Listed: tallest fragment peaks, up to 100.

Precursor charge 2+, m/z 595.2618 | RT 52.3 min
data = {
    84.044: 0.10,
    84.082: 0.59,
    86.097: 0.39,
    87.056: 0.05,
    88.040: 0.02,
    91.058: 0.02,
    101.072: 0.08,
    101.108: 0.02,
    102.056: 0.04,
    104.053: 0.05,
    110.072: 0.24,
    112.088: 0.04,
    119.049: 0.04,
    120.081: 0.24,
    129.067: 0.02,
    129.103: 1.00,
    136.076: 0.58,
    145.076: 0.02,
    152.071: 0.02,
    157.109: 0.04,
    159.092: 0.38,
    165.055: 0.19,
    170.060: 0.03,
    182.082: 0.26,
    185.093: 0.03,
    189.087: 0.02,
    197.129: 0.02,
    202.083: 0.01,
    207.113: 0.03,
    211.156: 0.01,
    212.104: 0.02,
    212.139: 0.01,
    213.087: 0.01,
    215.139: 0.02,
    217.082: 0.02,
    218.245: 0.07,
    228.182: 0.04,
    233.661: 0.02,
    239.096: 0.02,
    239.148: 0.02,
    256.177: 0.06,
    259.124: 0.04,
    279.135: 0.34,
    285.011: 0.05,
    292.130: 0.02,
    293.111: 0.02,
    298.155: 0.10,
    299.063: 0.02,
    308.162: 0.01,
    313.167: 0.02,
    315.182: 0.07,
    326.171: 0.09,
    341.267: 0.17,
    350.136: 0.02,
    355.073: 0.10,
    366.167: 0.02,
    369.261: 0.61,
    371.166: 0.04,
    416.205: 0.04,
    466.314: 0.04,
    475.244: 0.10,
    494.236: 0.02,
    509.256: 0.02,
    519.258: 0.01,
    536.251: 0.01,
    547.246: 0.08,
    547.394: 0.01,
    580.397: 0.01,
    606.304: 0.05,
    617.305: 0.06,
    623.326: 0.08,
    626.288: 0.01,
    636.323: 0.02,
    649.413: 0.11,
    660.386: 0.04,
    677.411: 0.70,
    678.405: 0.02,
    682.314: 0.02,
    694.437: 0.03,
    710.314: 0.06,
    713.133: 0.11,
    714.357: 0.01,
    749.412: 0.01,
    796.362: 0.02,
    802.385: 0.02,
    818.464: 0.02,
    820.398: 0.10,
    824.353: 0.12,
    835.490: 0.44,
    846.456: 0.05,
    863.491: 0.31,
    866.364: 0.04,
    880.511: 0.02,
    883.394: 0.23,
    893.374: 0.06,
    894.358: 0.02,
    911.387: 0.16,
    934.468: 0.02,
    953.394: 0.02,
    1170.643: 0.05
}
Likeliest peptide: RMQMYNSPY, 99%
Modifications: none | Theoretical neutral mass: 1188.5056 Da | Precursor mass error: +2.9 ppm | Explained intensity: 23% | Bonds covered: 6 of 8 | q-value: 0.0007 | Species: Homo sapiens | Precursor neutral mass: 1188.509 Da | Stretches of unproven order: R1-Q3
Peak labels:
* 84.044 = imm. Q-NH3
* 87.056 = imm. N
* 101.072 = imm. Q
* 104.053 = imm. M
* 112.088 = imm. R-NH3
* 136.076 = imm. Y
* 182.082 = y1
* 279.135 = y2
* 366.167 = y3
* 416.205 = b3
* 519.258 = a4
* 547.246 = b4
* 682.314 = a5
* 710.314 = b5
* 796.362 = a6
* 824.353 = b6
* 883.394 = a7
* 893.374 = b7-H2O
* 894.358 = b7-NH3
* 911.387 = b7

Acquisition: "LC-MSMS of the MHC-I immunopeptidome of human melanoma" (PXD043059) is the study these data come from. The material is from Homo sapiens. No protease was added before measurement. Recorded on orbitrap.